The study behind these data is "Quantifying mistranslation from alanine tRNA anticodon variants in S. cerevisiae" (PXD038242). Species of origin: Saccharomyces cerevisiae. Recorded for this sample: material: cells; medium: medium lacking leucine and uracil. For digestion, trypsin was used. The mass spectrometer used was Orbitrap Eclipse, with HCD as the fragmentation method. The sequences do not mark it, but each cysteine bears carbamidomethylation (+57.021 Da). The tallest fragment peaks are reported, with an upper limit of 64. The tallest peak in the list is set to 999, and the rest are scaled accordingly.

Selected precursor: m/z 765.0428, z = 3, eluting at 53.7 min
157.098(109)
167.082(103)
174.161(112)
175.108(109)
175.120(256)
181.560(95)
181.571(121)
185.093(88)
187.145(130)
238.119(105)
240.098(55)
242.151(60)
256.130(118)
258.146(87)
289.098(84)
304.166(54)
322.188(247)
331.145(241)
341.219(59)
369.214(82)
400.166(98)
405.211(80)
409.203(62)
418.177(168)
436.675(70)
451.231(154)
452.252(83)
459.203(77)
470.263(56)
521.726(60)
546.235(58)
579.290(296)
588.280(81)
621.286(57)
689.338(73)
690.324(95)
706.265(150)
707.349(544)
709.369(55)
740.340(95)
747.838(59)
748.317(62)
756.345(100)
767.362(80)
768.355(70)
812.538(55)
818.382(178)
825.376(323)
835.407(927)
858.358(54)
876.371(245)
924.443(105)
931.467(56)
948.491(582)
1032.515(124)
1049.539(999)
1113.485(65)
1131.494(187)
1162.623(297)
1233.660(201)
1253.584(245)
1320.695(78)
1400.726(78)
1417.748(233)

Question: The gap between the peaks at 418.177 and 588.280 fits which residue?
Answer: The gap is 170.103, which matches lysine (K) with acetylation, residue mass 170.106.

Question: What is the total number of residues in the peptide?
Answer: Residue count: 19.

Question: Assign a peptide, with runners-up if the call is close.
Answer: GICSK[Acetyl]CQPSAITLQQQEFR
Confidence: 99%

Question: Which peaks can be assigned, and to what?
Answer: 1049.539 is y8 | 835.407 is y6 | 948.491 is y7 | 707.349 is y5 | 1162.623 is y9 | 579.290 is y4 | 175.120 is y1 | 322.188 is y2 | 876.371 is b7 | 331.145 is b3 | 1417.748 is y12 | 1233.660 is y10 | 1131.494 is b10 | 818.382 is y6-NH3 | 418.177 is b4 | 451.231 is y3 | 1032.515 is y8-NH3 | 256.130 is PSA internal | 157.098 is PS-CO internal | 238.119 is PSA-H2O internal | 167.082 is PS-H2O internal | 400.166 is b4-H2O | 690.324 is y5-NH3 | 185.093 is PS internal | 258.146 is SK[Acetyl] internal | 289.098 is CQ internal | 369.214 is PSAI internal | 588.280 is b5 | 1320.695 is y11 | 1400.726 is y12-NH3 | 459.203 is K[Acetyl]CQ internal | 689.338 is y5-H2O | 1113.485 is b10-H2O | 409.203 is y6-H2O(2+) | 748.317 is b6 | 521.726 is b9-H2O(2+) | 242.151 is LQ internal | 546.235 is SK[Acetyl]CQ internal | 931.467 is y7-NH3 | 470.263 is PSAIT internal | 858.358 is b7-H2O

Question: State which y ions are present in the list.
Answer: y1, y2, y3, y4, y5, y6, y7, y8, y9, y10, y11 and y12.

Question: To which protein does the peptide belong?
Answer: Nuclear protein localization protein 4 (NPL4, P33755), residues 214 to 232.

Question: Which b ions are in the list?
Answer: b3, b4, b5, b6, b7 and b10.